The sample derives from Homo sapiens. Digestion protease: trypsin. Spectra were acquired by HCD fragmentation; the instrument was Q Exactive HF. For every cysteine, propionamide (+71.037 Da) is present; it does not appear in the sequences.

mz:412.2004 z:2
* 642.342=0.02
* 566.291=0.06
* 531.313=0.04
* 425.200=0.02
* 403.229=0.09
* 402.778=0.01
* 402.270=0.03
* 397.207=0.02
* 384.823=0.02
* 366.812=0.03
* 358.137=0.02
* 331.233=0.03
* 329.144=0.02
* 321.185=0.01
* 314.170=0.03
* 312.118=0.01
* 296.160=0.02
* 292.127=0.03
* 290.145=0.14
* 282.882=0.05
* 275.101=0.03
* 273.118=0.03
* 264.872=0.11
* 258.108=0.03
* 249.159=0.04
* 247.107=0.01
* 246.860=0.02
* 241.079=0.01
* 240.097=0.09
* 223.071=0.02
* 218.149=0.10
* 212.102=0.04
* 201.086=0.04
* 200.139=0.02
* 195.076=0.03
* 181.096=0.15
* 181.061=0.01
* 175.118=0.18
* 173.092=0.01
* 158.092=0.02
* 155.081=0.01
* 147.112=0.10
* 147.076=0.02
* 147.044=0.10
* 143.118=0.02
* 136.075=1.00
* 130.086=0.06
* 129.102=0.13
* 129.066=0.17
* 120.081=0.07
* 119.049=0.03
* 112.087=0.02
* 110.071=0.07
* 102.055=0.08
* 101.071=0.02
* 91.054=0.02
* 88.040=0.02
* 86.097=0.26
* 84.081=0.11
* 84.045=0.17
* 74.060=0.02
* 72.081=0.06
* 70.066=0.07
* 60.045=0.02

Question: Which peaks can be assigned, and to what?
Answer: 84.045 [imm. E-H2O], 84.081 [imm. K-NH3], 101.071 [imm. Q], 102.055 [imm. E], 129.102 [y1-H2O], 130.086 [y1-NH3], 136.075 [imm. Y], 147.112 [y1], 200.139 [y2-H2O], 218.149 [y2], 275.101 [b2-NH3], 292.127 [b2], 403.229 [y4]

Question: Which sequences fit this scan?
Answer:
* YQEQGAK [90%]